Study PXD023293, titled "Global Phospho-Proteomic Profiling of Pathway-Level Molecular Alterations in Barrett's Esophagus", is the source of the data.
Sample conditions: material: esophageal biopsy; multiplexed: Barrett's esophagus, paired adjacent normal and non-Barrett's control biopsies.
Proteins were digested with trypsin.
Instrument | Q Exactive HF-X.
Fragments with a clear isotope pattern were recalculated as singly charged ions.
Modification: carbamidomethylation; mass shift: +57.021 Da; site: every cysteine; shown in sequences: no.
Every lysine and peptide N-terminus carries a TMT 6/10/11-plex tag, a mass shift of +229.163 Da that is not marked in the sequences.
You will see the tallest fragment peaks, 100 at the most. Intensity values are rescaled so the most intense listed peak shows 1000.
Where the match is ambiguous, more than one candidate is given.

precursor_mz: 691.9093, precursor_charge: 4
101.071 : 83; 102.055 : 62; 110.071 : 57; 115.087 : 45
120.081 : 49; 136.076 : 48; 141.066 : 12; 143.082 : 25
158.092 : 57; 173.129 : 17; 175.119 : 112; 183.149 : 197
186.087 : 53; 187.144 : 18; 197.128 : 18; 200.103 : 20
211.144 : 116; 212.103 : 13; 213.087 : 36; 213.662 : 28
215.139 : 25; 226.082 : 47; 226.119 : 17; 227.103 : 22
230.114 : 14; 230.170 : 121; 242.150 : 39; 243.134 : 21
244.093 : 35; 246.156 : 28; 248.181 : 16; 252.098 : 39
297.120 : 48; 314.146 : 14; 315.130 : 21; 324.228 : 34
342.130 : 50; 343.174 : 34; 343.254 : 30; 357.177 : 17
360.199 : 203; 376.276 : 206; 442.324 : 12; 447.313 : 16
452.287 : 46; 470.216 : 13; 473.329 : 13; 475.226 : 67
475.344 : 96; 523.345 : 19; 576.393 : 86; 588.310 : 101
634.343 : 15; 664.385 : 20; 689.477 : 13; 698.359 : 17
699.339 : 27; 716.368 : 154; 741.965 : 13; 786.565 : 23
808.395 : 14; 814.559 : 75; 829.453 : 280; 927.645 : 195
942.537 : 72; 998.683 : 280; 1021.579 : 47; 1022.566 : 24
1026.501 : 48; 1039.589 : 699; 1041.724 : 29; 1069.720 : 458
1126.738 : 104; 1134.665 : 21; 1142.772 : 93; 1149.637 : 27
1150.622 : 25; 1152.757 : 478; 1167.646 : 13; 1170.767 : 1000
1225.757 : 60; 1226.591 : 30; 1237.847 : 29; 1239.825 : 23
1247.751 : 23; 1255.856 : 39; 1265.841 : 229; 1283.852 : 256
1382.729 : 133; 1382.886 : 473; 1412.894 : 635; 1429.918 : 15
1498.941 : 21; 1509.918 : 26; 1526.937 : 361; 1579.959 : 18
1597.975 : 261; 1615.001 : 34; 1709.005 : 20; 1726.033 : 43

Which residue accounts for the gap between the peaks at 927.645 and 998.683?
The separation is 71.038, consistent with alanine (A) at residue mass 71.037.

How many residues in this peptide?
21 residues in total.

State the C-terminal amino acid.
Arginine, symbol R.

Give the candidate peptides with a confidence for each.
NKIIAATIENAQPILQIDNAR
Confidence: confident, 99%
Not ruled out: none

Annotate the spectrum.
101.071 imm(Q), 102.055 imm(E), 115.087 internal AA-28, 143.082 internal AA, 158.092 y1-17, 175.119 y1, 183.149 internal PI-28, 186.087 internal NA, 187.144 internal TI-28, 197.128 internal TI-18, 200.103 internal AQ, 211.144 internal PI, 215.139 internal TI, 226.082 internal EN-18, 226.119 internal QP, 230.170 cleaved tag, 242.150 internal LQ, 243.134 internal IE, 244.093 internal EN, 246.156 y2, 297.120 internal ENA-18, 314.146 internal NAQ, 315.130 internal ENA, 324.228 internal PIL, 343.174 y3-17, 357.177 internal IEN, 360.199 y3, 452.287 internal QPIL, 475.226 y4, 588.310 y5, 698.359 y6-18, 699.339 y6-17, 716.368 y6, 786.565 a3, 814.559 b3, 829.453 y7, 927.645 b4, 942.537 y8, 998.683 b5, 1021.579 y9-18, 1022.566 y9-17, 1039.589 y9, 1041.724 a6, 1069.720 b6, 1142.772 a7, 1149.637 y10-18, 1150.622 y10-17, 1152.757 b7-18, 1167.646 y10, 1170.767 b7, 1255.856 a8, 1265.841 b8-18, 1283.852 b8, 1412.894 b9, 1498.941 a10, 1509.918 b10-17, 1526.937 b10, 1579.959 b11-18, 1597.975 b11, 1709.005 b12-17, 1726.033 b12

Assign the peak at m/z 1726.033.
Peak m/z 1726.033 -> b12: the first 12 residues (NKIIAATIENAQ), charge 1+.

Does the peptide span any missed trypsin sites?
The chain stayed uncut after K2, which makes 1.